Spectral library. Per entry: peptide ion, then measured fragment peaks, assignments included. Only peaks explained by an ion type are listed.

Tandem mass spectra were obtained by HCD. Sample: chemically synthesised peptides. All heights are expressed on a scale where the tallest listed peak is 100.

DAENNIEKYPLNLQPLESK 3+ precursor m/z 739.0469
129.102 : 46 y1-H2O
136.076 : 31 immonium Y
147.113 : 8 y1
159.076 : 46 a2
183.149 : 27 internal PL-CO
187.071 : 27 b2
200.139 : 14 internal NI-CO
211.144 : 21 internal PL
228.134 : 11 internal NI
229.094 : 11 internal NN
234.145 : 24 y2
240.134 : 21 internal EK-H2O
243.134 : 6 internal IE
258.144 : 7 internal EK
316.112 : 7 b3
325.187 : 19 internal PLN
340.187 : 20 internal PLE
342.176 : 7 internal NNI
345.176 : 18 y3-H2O
363.187 : 13 y3
421.205 : 10 internal EKY
427.219 : 9 internal PLES
438.272 : 11 internal PLNL
476.272 : 7 y4
527.174 : 10 b5-NH3
544.198 : 8 b5
555.314 : 8 y5-H2O
566.330 : 10 internal PLNLQ
573.324 : 100 y5
657.280 : 9 b6
683.373 : 12 y6-H2O
684.357 : 24 y6-NH3
814.469 : 10 y7
928.509 : 10 y8
1060.450 : 6 b9-NH3
1077.487 : 8 b9
1138.646 : 17 y10
P(correct): 0.99